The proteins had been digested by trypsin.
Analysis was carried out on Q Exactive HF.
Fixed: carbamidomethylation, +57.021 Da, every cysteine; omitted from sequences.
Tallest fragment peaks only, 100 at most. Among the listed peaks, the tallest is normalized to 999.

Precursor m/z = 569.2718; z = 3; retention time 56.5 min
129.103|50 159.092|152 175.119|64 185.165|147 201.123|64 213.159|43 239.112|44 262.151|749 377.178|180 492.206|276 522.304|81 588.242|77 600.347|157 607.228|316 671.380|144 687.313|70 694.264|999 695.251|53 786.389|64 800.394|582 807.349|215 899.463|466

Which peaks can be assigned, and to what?
175.119 = y1 | 262.151 = y2 | 377.178 = y3 | 492.206 = y4 | 607.228 = y5 | 694.264 = y6 | 807.349 = y7 | 213.159 = b2 | 522.304 = b5 | 800.394 = b7 | 899.463 = b8 | 185.165 = a2 | 201.123 = int. VT | 239.112 = int. TH

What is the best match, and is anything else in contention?
LVTHAYDVLSDDDSR
Conf.: 0.99